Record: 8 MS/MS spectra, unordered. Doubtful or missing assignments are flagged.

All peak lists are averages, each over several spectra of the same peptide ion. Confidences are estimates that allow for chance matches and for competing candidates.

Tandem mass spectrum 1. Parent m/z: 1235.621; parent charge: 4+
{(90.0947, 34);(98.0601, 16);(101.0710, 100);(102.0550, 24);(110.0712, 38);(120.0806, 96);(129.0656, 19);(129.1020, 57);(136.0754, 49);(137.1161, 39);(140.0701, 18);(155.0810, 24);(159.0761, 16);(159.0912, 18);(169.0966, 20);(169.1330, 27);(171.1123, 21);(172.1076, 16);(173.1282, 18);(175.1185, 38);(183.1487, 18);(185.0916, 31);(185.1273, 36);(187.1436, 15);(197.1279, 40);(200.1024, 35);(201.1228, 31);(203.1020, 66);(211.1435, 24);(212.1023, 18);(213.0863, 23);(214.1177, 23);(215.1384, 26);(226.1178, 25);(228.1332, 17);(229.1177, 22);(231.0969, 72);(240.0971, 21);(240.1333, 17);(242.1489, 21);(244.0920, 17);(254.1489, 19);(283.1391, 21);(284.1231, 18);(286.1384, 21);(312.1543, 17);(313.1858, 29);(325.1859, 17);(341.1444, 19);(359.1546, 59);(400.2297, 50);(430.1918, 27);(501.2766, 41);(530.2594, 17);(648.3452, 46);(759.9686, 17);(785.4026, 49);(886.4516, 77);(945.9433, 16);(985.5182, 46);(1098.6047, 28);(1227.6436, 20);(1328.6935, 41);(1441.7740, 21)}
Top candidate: TEQATTTDELAFTRPYGEQEKQILTAEAVEFLTELVTHFTPQR
P(correct): 0.90
Peak identities:
101.0710: imm Q
102.0550: imm E
110.0712: imm H
120.0806: imm F
136.0754: imm Y
171.1123: AV internal
172.1076: QA-CO internal
173.1282: VT-CO internal
175.1185: y1
185.1273: LA internal
187.1436: LT-CO internal
197.1279: LT-H2O internal
200.1024: QA internal
201.1228: VT internal
203.1020: a2
213.0863: b2-H2O
215.1384: LT internal
226.1178: PQ internal
229.1177: VE internal
231.0969: b2
242.1489: QI internal
341.1444: b3-H2O
359.1546: b3
400.2297: y3
430.1918: b4
501.2766: y4
648.3452: y5
785.4026: y6
886.4516: y7
985.5182: y8
1098.6047: y9
1227.6436: y10
1328.6935: y11
1441.7740: y12

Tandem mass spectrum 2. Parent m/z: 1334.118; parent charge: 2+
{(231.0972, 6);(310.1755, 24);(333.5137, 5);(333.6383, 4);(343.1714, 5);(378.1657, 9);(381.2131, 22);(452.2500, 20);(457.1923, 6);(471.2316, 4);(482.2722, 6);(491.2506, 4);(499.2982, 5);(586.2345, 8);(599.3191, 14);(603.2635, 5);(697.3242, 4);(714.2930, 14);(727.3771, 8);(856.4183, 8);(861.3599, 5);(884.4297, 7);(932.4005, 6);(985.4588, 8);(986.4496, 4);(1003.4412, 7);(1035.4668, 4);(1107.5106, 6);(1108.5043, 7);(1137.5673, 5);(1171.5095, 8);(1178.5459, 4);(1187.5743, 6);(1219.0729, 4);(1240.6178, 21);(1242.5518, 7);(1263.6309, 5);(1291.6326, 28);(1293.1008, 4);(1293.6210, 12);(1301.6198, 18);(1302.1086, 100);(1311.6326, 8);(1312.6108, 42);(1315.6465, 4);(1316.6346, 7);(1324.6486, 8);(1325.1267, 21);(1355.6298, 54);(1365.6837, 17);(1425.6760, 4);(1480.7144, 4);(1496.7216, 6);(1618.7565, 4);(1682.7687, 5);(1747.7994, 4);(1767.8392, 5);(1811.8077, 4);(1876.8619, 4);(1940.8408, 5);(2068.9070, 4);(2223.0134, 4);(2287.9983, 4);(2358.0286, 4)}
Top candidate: TEFLFM(ox)DRDALPTEEEQFAAYK
P(correct): 0.99
Peak identities:
231.0972: b2
310.1755: y2
343.1714: RDA internal
378.1657: b3
381.2131: y3
452.2500: y4
457.1923: PTEE internal
491.2506: b4
586.2345: PTEEE internal
599.3191: y5
714.2930: PTEEEQ internal
727.3771: y6
856.4183: y7
884.4297: y15²⁺
985.4588: y8
986.4496: y8 13C
1107.5106: b9-CH4SO
1108.5043: b18²⁺
1171.5095: b9
1178.5459: b10-CH4SO
1219.0729: y20²⁺
1242.5518: b10
1291.6326: b11-CH4SO
1302.1086: prec-CH4SO²⁺
1312.6108: y11
1325.1267: prec-H2O²⁺
1355.6298: b11
1425.6760: y12
1496.7216: y13
1618.7565: b14-CH4SO
1682.7687: b14
1747.7994: b15-CH4SO
1767.8392: y15
1811.8077: b15
1876.8619: b16-CH4SO
1940.8408: b16
2068.9070: b17
2223.0134: b19-CH4SO
2358.0286: b20

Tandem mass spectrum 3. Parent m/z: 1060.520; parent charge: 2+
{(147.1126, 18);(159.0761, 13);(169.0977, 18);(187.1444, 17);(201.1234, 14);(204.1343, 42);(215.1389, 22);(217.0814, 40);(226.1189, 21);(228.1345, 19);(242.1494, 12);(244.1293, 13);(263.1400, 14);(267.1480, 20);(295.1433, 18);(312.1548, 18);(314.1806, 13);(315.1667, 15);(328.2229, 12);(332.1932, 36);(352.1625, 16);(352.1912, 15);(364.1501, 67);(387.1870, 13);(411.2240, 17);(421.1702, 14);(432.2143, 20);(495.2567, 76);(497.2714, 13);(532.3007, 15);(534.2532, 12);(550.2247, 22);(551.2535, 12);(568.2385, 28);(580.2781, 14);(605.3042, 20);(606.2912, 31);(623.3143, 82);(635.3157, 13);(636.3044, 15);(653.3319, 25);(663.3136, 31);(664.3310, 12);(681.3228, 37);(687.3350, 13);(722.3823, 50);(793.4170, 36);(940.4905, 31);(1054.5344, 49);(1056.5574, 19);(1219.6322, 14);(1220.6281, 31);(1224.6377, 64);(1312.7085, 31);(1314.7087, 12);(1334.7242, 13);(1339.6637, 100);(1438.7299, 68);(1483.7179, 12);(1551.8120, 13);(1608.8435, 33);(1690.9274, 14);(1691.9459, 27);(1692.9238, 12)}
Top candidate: TDFFGLVDGLN(deam)FAVQYQGK
P(correct): 0.99
Peak identities:
147.1126: y1
204.1343: y2
217.0814: b2
314.1806: y3-H2O
315.1667: y3-NH3
332.1932: y3
352.1625: FFG internal
364.1501: b3
495.2567: y4
550.2247: b5-H2O
568.2385: b5
606.2912: y5-NH3
623.3143: y5
653.3319: a6
663.3136: b6-H2O
681.3228: b6
722.3823: y6
793.4170: y7
940.4905: y8

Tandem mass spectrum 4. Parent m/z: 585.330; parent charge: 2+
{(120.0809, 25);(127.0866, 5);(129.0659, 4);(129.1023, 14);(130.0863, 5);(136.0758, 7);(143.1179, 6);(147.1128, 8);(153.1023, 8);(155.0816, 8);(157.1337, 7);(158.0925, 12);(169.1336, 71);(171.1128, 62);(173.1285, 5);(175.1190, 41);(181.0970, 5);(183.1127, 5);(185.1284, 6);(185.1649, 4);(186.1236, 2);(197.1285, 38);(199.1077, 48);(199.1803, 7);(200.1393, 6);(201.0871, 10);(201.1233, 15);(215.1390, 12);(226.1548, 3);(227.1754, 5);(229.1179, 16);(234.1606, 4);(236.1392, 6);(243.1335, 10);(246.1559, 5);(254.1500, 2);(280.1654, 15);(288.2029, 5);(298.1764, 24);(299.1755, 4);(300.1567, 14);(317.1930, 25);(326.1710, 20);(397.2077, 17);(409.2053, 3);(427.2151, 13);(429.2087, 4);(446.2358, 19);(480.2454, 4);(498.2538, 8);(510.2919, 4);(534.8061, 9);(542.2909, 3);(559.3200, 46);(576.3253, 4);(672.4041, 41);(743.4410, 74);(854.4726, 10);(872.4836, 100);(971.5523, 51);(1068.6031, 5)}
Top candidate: TPVEAIIEAAR
P(correct): 0.99
Peak identities:
157.1337: AI-CO internal
158.0925: y1-NH3
169.1336: PV-CO internal
171.1128: a2
175.1190: y1
181.0970: b2-H2O
185.1284: AI internal
197.1285: PV internal
199.1077: b2
199.1803: II-CO internal
201.0871: EA internal
201.1233: VE-CO internal
215.1390: IE-CO internal
227.1754: II internal
229.1179: VE internal
243.1335: IE internal
246.1559: y2
280.1654: y5²⁺
298.1764: b3
299.1755: b3 13C
300.1567: VEA internal
317.1930: y3
326.1710: PVE internal
397.2077: PVEA internal
409.2053: b4-H2O
427.2151: b4
429.2087: y4-NH3
446.2358: y4
480.2454: b5-H2O
498.2538: b5
510.2919: PVEAI internal
534.8061: y10²⁺
542.2909: y5-NH3
559.3200: y5
576.3253: prec-H2O²⁺
672.4041: y6
743.4410: y7
854.4726: y8-H2O
872.4836: y8
971.5523: y9
1068.6031: y10

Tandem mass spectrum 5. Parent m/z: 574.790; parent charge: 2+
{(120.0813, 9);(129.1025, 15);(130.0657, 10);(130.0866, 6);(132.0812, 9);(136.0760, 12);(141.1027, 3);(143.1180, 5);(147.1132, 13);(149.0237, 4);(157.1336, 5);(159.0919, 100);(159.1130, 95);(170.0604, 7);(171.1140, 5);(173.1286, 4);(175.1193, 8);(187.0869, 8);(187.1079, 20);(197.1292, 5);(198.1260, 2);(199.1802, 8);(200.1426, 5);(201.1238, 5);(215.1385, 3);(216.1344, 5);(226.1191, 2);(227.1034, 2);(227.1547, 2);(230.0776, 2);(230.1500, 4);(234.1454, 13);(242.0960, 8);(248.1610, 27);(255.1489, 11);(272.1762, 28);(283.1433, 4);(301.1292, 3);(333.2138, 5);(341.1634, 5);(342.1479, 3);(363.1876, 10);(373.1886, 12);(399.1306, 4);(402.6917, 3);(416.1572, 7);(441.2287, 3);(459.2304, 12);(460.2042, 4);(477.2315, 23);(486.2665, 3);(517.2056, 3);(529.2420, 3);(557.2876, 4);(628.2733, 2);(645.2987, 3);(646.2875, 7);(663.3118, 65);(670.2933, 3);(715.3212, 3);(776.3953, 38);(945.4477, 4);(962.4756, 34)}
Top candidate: SVWLWNDTK
P(correct): 0.99
Peak identities:
129.1025: y1-H2O
130.0866: y1-NH3
147.1132: y1
159.0919: imm W
159.1130: a2
187.1079: b2
230.0776: ND internal
230.1500: y2-H2O
248.1610: y2
301.1292: WN internal
363.1876: y3
373.1886: b3
416.1572: WND internal
460.2042: y4-NH3
477.2315: y4
517.2056: WNDT internal
529.2420: LWND internal
645.2987: y5-H2O
646.2875: y5-NH3
663.3118: y5
776.3953: y6
945.4477: y7-NH3
962.4756: y7

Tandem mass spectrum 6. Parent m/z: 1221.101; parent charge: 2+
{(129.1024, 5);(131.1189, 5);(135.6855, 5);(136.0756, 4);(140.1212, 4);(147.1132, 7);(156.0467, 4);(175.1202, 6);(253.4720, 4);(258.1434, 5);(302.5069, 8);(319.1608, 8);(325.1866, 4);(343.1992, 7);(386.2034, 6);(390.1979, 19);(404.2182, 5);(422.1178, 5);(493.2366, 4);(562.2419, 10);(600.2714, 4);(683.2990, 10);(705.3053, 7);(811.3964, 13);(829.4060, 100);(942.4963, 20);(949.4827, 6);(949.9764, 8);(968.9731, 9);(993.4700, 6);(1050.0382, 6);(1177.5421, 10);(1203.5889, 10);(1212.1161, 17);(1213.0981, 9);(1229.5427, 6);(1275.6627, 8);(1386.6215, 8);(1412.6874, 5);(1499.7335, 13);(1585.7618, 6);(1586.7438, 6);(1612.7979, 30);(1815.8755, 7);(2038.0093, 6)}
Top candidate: TASIDQGLNEHGYIIPGLGDAGDK
P(correct): 0.90
Peak identities:
129.1024: y1-H2O
136.0756: imm Y
147.1132: y1
319.1608: y3
325.1866: PGLG internal
390.1979: y4
562.2419: y6
811.3964: y9-H2O
829.4060: y9
942.4963: y10
968.9731: b19²⁺
1212.1161: prec-H2O²⁺
1275.6627: y13
1386.6215: b13
1412.6874: y14
1499.7335: b14
1612.7979: b15

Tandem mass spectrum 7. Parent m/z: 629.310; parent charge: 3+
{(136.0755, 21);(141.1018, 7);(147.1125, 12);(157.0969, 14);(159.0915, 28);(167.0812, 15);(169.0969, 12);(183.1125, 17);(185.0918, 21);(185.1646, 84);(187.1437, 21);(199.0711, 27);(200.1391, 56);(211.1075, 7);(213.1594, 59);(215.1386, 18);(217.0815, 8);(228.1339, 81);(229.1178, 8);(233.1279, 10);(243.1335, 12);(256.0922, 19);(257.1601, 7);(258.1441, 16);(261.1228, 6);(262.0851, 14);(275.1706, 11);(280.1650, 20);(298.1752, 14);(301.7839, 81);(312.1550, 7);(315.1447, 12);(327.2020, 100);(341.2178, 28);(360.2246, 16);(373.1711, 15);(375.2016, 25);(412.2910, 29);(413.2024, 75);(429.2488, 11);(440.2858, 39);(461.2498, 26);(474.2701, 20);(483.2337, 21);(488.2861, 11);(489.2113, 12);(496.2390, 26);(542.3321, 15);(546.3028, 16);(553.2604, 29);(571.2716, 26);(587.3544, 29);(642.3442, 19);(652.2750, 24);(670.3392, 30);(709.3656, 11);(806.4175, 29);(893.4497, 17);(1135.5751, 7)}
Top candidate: TC(cam)LNYVLESPYWNVK
P(correct): 0.90
Peak identities:
136.0755: imm Y
147.1125: y1
159.0915: imm W
262.0851: b2
360.2246: y3
489.2113: b4
546.3028: y4
652.2750: b5
709.3656: y5
806.4175: y6
893.4497: y7
1135.5751: y9

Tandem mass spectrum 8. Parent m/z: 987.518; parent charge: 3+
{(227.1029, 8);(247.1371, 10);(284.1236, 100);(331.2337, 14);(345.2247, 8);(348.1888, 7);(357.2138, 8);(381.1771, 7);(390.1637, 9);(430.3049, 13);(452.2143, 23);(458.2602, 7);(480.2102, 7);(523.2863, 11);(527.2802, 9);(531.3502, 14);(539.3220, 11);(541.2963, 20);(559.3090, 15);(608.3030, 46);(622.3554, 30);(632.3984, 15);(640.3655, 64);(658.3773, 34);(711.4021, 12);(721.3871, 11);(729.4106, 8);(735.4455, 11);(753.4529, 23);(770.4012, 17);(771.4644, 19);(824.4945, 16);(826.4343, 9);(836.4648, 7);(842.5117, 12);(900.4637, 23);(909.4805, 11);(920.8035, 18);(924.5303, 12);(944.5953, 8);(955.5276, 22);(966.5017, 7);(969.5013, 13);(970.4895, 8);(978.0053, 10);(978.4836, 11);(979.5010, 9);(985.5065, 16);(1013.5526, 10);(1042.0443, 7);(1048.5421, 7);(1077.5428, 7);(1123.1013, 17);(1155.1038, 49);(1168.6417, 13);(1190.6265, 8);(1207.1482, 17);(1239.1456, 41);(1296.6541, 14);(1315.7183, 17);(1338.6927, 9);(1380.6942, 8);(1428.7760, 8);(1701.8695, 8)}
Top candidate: TSQYLLSTLKETPADAEVISHQLM(ox)LR
P(correct): 0.60
Peak identities:
452.2143: a4
480.2102: b4
559.3090: b10-H2O²⁺
836.4648: y7-CH4SO
900.4637: y7
1013.5526: y8
1207.1482: b22²⁺
1701.8695: b16-H2O

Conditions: The material is from Escherichia coli. Spectra were acquired by HCD fragmentation.